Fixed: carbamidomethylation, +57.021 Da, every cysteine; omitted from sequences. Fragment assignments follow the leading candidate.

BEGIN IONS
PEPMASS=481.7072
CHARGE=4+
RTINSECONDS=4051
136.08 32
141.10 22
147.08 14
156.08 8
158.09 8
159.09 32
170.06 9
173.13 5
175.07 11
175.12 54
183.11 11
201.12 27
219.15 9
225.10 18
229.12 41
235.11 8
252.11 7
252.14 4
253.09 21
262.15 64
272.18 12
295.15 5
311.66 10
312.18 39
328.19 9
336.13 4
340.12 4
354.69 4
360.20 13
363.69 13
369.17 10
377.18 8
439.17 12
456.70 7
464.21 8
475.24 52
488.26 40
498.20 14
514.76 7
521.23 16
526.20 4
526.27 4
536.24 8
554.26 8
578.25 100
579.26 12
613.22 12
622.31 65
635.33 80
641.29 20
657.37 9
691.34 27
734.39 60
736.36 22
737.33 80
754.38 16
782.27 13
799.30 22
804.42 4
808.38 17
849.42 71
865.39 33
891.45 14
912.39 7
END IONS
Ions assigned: 175.12 -> y1 +R, 312.18 -> y2 +H, 475.24 -> y3 +Y, 622.31 -> y4 +F, 311.66 -> y4++, 737.33 -> y5 +D, 369.17 -> y5++, 808.38 -> y6 +A, 865.39 -> y7 +G, 912.39 -> b8, 456.70 -> b8++, 158.09 -> y1-NH3, 295.15 -> y2-NH3, 272.18 -> a2, 340.12 -> int DHS, 439.17 -> int WDH, 136.08 -> Imm-Y, 159.09 -> Imm-W
Leading candidate: IWDHSTGDM[Oxidation]GADFYHR (prob. 99%)
PTMs: oxidation on M9
Molecular formula: C84H114N24O27S
Precursor mass error: -0.5 ppm
Share of listed intensity explained: 34%
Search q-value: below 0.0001
Source protein: Beta-glucosidase (GLYMA_08G150400, A0A368UJ31)
Organism: Glycine max

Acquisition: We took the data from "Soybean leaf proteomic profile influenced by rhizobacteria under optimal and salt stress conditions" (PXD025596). In terms of species, the sample is from Glycine max. Soybean seeds were inoculated with the rhizobacteria Rhizobium sp. SL42, Hydrogenophaga sp. SL48, or both, with or without Bradyrhizobium japonicum, and grown under optimal or 150 mM NaCl conditions. Leaf proteomes were compared between inoculated and control plants to study growth promotion and salt stress responses. The digesting enzyme was trypsin. The data come from Q Exactive HF.